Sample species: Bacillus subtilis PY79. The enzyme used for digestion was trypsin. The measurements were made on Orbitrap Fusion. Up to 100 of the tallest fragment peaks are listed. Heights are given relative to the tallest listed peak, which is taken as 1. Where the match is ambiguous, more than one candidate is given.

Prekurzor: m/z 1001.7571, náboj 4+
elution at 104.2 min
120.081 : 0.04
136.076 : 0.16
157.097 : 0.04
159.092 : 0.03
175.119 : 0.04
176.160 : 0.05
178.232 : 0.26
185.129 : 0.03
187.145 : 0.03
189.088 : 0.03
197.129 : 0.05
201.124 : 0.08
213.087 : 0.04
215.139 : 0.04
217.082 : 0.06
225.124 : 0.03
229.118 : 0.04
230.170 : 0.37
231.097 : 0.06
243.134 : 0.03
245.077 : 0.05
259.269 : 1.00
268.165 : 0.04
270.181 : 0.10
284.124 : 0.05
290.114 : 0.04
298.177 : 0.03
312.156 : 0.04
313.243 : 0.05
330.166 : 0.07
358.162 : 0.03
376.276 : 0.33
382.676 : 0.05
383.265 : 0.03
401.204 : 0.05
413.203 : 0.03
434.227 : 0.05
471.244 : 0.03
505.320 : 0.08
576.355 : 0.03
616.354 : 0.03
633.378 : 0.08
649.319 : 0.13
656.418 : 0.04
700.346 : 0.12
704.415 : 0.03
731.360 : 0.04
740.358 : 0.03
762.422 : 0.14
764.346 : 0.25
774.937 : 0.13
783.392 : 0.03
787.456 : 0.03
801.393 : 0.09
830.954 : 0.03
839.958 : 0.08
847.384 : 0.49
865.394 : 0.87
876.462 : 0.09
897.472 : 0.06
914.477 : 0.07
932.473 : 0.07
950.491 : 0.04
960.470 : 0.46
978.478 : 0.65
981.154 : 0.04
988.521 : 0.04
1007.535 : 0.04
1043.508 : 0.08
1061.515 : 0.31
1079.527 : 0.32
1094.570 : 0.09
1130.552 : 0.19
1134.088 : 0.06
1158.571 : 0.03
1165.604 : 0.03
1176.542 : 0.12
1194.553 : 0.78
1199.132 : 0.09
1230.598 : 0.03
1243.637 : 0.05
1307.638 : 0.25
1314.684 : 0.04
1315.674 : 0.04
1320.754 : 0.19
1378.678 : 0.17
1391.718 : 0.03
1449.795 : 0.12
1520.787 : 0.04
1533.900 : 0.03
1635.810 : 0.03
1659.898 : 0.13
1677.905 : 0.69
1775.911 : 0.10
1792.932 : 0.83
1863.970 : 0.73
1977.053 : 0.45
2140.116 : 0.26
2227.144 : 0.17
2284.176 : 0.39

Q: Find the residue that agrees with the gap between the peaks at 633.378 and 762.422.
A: Gap: 129.044 | Match: glutamate (E) | Residue mass: 129.043

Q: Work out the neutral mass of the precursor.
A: 4002.999 Da, calculated as (m/z − 1.00728) × 4.

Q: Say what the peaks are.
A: 376.28 [y1 +K[TMT6plex]], 505.32 [y2 +E], 633.38 [y3 +Q], 762.42 [y4 +E], 876.46 [y5 +N], 1320.75 [y7 +SK[TMT6plex]], 1449.80 [y8 +E], 774.94 [y9++ +V], 1677.91 [y10 +E], 434.23 [b2 +[TMT6plex]-GM[Oxidation]], 649.32 [b4 +SQ], 764.35 [b5 +D], 865.39 [b6 +T], 978.48 [b7 +I], 1079.53 [b8 +T], 1194.55 [b9 +D], 1307.64 [b10 +L], 1378.68 [b11 +A], 616.35 [y3-NH3], 1659.90 [y10-H2O], 700.35 [b5-CH4SO], 801.39 [b6-CH4SO], 847.38 [b6-H2O], 914.48 [b7-CH4SO], 960.47 [b7-H2O], 1061.52 [b8-H2O], 1130.55 [b9-CH4SO], 1176.54 [b9-H2O], 1243.64 [b10-CH4SO], 1314.68 [b11-CH4SO], 185.13 [LA internal], 187.15 [TI-CO internal], 189.09 [DT-CO internal], 197.13 [TI-H2O internal], 201.12 [DL-CO internal], 213.09 [TE-H2O internal], 215.14 [TI internal], 217.08 [DT internal], 225.12 [EI-H2O internal], 229.12 [DL internal], 231.10 [TE internal], 243.13 [EI internal], 312.16 [DTI-H2O internal], 330.17 [DTI internal], 358.16 [EVE internal], 401.20 [TDLA internal], 136.08 [immonium Y], 230.17 [cleaved tag]

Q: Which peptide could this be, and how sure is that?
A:
1. [TMT6plex]-GM[Oxidation]SQDTITDLATEIGSYLANEVESK[TMT6plex]NEQEK[TMT6plex], good, 90%

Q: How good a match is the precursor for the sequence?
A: Computed m/z 1001.7620, giving -4.9 ppm error.

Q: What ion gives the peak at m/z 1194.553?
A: The identity of the m/z 1194.553 peak is b9: the first 9 residues (GMSQDTITD), charge 1+.

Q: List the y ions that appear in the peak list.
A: y1, y2, y3, y4, y5, y7, y8, y9 and y10.